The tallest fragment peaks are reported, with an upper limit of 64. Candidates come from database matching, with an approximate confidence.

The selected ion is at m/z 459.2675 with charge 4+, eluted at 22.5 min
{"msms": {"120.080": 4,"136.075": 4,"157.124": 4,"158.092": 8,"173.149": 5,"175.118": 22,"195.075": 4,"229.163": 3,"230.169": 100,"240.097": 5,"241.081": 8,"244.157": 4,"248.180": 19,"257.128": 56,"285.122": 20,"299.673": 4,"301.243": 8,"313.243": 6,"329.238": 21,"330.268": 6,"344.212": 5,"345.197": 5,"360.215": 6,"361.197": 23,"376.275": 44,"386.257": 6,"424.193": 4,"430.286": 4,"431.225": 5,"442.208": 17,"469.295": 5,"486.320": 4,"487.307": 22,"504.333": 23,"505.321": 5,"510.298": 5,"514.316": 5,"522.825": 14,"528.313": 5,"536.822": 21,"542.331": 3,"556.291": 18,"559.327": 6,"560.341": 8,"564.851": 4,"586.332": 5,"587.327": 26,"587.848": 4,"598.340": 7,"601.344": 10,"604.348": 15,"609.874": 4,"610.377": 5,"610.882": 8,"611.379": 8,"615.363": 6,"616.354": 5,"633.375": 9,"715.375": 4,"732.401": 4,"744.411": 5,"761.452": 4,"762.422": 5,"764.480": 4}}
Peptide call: [TMT6plex]-VEEQK[TMT6plex]EEQK[TMT6plex] (confidence 99%)
Elemental formula: C71[13C]12H139N16[15N]3O26
Share of listed intensity explained: 47%
Backbone bonds with an ion: 7 of 8
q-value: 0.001
Protein match: Cell division cycle and apoptosis regulator protein 1 (CCAR1, Q8IX12)
Species: Homo sapiens
Order not fixed by the main ion series: none
Annotation: 376.275 y(1) | 504.333 y(2) | 633.375 y(3) | 762.422 y(4) | 560.341 y(5)^2 | 329.238 b(1) | 587.327 b(3) | 715.375 b(4) | 536.822 b(5)^2 | 601.344 b(6)^2 | 486.320 y(2)-H2O | 487.307 y(2)-NH3 | 244.157 y(2)-NH3^2 | 615.363 y(3)-H2O | 616.354 y(3)-NH3 | 744.411 y(4)-H2O | 528.313 b(5)-NH3^2 | 301.243 a(1) | 430.286 a(2) | 559.327 a(3) | 230.169 tag ion

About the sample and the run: organism=Homo sapiens. Conditions of this sample: strain: SaOS-2; material: osteosarcoma cells; tmt mix: MST4 overexpression and empty vector control, three replicates each. The peptides result from digestion with trypsin. Setup: Orbitrap Fusion, HCD.